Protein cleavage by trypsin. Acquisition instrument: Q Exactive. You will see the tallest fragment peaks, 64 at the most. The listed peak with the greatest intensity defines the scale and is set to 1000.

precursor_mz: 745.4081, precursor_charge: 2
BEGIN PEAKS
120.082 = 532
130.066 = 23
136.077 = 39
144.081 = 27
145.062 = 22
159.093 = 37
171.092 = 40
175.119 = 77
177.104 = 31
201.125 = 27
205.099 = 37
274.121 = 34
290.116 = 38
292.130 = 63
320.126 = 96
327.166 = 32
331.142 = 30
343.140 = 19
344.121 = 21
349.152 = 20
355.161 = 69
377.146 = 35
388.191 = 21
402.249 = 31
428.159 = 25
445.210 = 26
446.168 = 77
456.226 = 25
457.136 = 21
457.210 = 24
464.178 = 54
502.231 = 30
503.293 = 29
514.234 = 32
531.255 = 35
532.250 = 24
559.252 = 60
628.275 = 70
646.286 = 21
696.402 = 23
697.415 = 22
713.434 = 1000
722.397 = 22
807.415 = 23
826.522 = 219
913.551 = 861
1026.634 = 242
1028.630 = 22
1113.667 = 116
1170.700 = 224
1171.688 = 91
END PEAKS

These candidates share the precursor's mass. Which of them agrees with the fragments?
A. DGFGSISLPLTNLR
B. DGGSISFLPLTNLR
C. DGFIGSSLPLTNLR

Result: A, DGFGSISLPLTNLR. The number of matched b and y ions is 12 for A, 5 for B and 8 for C.

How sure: confident, 99%
Annotation: 175.119 is y1+, 402.249 is y3+, 503.293 is y4+, 713.434 is y6+, 826.522 is y7+, 913.551 is y8+, 1026.634 is y9+, 1113.667 is y10+, 1170.700 is y11+, 320.126 is b3+, 377.146 is b4+, 464.178 is b5+, 696.402 is y6-NH3+, 446.168 is b5-H2O+, 559.252 is b6-H2O+, 646.286 is b7-H2O+, 145.062 is a2+, 292.130 is a3+, 349.152 is a4+, 177.104 is internal GF-CO, 201.125 is internal SI, 205.099 is internal GF, 120.082 is imm. F